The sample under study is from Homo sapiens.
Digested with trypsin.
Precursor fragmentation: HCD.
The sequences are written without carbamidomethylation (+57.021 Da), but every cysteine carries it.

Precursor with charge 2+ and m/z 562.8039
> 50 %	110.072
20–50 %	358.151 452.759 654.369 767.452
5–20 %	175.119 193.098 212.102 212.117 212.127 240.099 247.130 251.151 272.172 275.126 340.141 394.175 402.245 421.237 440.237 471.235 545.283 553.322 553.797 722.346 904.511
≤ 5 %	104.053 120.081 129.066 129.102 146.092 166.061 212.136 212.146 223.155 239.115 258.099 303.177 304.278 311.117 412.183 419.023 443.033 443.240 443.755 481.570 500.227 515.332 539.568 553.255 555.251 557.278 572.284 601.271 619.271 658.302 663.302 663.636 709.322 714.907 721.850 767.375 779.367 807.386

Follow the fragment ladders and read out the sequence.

The precursor's neutral mass is 1123.593 Da, given m/z 562.8039 and charge 2+.

Series: y; read from: C-terminus; start: water plus a proton (19.018):
y1 175.119: +156.101 = R
y2 303.177: +128.058 = Q
y3 440.237: +137.060 = H
y4 553.322: +113.085 = L/I
y5 654.369: +101.047 = T
y6 767.452: +113.083 = L/I
y7 904.511: +137.059 = H
Last y -> MH+ (whole peptide): 220.09 = tentatively G + Y, order unknown

We read the b series from the N-terminus, starting from a proton (1.007):
b 358.151: +357.144 = a stretch of undetermined residues
b 471.235: +113.084 = L/I
b 572.284: +101.049 = T

Sequence with mass gaps: {220.09}HLTLHQR. Read L as L or I.

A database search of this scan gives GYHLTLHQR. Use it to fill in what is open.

The gap of 220.09 is GY, calculated 220.085.
Its calculated mass is 1123.589 Da, and the precursor gives 1123.593.

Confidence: confident
Peak annotations:
110.072,Imm-H
654.369,y5
767.452,y6
358.151,b3
452.759,y7^2
340.141,b3-18
175.119,y1
553.322,y4
440.237,y3
251.151,int HL
471.235,b4
904.511,y7
193.098,a2
553.797,precursor-18^2
443.755,y7-18^2
303.177,y2
223.155,int HL-28
572.284,b5
443.240,a4